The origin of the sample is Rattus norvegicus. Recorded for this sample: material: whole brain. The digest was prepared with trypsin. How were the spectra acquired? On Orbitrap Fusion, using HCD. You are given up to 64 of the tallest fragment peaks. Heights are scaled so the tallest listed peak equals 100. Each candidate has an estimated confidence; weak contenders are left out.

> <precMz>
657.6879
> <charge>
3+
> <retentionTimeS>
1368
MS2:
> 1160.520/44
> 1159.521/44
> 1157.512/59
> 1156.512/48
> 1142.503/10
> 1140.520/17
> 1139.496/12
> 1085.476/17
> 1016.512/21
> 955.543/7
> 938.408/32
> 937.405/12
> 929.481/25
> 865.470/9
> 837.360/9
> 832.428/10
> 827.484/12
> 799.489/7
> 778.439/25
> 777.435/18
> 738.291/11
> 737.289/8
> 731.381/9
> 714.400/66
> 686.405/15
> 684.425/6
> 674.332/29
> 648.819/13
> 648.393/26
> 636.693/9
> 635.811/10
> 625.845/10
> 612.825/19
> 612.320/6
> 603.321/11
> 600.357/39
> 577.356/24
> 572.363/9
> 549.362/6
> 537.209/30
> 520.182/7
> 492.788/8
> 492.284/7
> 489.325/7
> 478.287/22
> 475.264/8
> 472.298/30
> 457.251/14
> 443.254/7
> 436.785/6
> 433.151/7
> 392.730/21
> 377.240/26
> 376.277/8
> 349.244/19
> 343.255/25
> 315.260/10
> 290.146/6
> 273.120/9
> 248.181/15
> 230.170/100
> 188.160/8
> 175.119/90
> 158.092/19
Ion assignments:
mz,ion
230.17,cleaved tag
175.12,y1+
714.40,b4+
600.36,b3+
472.30,b2+
929.48,y8+
343.26,b1+
1016.51,y9+
158.09,y1-NH3+
686.41,a4+
457.25,y4-H2O+
827.48,b5+
603.32,y5+
832.43,y7+
315.26,a1+
572.36,a3+
731.38,y6+
475.26,y4+
799.49,a5+
955.54,b6+
Putative IDs:
1. [+229.1629]-IEQNLQSPTQQQTAR (0.99)
Modified residues: a TMT 6/10/11-plex tag on the N-terminus; Molecular formula: C79[13C]4H140N25[15N]O29; Backbone bonds with an ion: 12 of 14; Protein match: Serine/threonine-protein kinase (Ulk1, D3ZMG0); Location: 444-458; Organism: Rattus norvegicus; Residues whose order the peaks leave open: Q12-A14